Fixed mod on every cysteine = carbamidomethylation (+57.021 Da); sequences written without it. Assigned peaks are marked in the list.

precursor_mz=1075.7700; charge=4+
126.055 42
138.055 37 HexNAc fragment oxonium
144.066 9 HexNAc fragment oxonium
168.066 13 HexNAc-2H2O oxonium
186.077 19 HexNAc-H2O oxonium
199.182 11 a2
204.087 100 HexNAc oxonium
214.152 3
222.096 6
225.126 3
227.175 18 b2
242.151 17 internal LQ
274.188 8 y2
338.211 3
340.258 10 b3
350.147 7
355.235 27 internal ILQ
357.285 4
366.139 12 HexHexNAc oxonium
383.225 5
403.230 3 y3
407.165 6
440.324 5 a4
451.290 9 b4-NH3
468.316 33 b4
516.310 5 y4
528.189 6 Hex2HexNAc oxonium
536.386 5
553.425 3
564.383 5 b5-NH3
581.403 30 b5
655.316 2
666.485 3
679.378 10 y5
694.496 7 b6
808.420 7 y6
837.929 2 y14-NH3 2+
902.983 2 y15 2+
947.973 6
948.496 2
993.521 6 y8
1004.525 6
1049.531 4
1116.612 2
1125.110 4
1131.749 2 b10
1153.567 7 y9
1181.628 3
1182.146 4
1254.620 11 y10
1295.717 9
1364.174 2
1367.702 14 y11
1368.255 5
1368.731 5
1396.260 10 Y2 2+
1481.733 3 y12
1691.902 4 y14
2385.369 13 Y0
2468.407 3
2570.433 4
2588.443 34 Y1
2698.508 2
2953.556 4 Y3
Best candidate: IILQILPLNLTCGKEYLEVR, glycosylated (about 1915 Da of glycan, composition uncertain) (probable, 90%)
Precursor neutral mass: 4299.051 Da

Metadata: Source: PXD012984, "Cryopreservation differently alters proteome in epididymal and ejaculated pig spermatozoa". The material is from Sus scrofa domesticus. Sample conditions: material: spermatozoa. Digest: trypsin. The spectra were recorded on TripleTOF 5600.